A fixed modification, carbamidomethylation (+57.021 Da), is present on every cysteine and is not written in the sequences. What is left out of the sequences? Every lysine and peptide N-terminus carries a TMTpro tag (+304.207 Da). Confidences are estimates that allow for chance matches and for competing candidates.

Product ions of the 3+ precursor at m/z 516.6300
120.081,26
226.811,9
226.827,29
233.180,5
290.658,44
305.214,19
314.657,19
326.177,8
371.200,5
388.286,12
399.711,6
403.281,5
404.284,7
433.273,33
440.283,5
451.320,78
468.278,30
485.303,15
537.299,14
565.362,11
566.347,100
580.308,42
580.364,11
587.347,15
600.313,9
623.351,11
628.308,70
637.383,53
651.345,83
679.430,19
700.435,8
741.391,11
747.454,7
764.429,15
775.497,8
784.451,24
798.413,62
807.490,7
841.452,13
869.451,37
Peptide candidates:
  YCLGAIDK, probability 75%
  YCLGALDK, probability 20%
Mass alone cannot separate the I and L versions.
Measured neutral mass: 1546.868 Da
Labelled peaks under the best match:
305.214	intact tag
440.283	a1
451.320	y1
468.278	b1
566.347	y2
600.313	a2
628.308	b2
679.430	y3
741.391	b3
798.413	b4
807.490	y5
841.452	a5
869.451	b5

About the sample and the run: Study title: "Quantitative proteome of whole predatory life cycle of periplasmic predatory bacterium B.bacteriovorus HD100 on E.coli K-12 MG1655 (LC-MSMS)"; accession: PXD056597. Sample organism: Bdellovibrio bacteriovorus HD100. Sample details: strain: HD100 and K-12 MG1655; material: cell pellet; genotype: wild type; medium: Ca/HEPES buffer. Protease for the digest: trypsin. For these measurements the instrument was Orbitrap Fusion Lumos.